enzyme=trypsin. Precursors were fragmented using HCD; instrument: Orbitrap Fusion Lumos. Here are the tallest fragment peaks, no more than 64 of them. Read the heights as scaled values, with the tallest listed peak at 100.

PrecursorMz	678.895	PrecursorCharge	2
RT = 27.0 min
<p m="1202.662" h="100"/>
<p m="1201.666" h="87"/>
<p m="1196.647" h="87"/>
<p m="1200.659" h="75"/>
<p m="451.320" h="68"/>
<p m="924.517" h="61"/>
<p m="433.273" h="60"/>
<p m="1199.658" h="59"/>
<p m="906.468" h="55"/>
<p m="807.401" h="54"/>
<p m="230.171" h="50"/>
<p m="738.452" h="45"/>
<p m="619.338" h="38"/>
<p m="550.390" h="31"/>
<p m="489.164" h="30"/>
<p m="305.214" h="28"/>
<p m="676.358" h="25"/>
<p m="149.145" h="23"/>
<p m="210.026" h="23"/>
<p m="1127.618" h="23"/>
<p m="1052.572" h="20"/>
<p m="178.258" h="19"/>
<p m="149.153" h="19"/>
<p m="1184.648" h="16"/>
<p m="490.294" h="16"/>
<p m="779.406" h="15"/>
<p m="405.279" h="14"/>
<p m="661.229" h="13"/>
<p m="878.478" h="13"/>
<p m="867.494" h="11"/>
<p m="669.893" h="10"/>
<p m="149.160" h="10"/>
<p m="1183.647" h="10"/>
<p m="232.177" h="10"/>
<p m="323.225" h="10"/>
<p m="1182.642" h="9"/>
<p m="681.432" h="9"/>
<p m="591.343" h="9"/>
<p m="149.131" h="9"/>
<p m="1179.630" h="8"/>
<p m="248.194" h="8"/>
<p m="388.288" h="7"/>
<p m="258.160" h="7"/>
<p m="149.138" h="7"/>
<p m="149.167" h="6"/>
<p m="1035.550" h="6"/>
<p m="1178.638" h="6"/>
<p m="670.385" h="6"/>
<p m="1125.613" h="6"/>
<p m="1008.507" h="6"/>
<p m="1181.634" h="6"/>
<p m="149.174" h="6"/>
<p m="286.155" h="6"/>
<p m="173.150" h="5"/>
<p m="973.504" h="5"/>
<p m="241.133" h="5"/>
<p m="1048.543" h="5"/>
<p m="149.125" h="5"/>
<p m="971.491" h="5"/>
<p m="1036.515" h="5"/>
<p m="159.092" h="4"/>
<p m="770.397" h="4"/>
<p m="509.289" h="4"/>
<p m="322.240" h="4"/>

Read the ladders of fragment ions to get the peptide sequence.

With a charge of 2+, the precursor at m/z 678.895 amounts to 1355.775 Da as a neutral molecule.

y series, reading in from the C-terminus, initial value water plus a proton (19.018):
y1 451.320: +432.302 = K(+304.21)
y2 550.390: +99.070 = V
y3 681.432: +131.042 = M
y4 738.452: +57.020 = G
y5 867.494: +129.042 = E
y6 924.517: +57.023 = G
MH+ minus the last y ion: 432.27 = Q with the terminal +304.21

b series, read from the N-terminus, beginning at a proton (1.007):
b1 433.273: +432.266 = Q with the terminal +304.21
b2 490.294: +57.021 = G
b3 619.338: +129.044 = E
b4 676.358: +57.020 = G
b5 807.401: +131.043 = M
b6 906.468: +99.067 = V
The whole peptide (MH+ - H2O) lies 432.30 above the last b ion, matching K(+304.21)

The assignment is (+304.21)-QGEGMVK(+304.21), and calculation gives its mass as 1355.773 Da.

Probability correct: 0.99
Fragment annotation: 305.214 -> whole tag | 405.279 -> a1 | 433.273 -> b1 | 451.320 -> y1 | 490.294 -> b2 | 550.390 -> y2 | 591.343 -> a3 | 619.338 -> b3 | 669.893 -> precursor-H2O^2 | 670.385 -> precursor-NH3^2 | 676.358 -> b4 | 681.432 -> y3 | 738.452 -> y4 | 779.406 -> a5 | 807.401 -> b5 | 867.494 -> y5 | 878.478 -> a6 | 906.468 -> b6 | 924.517 -> y6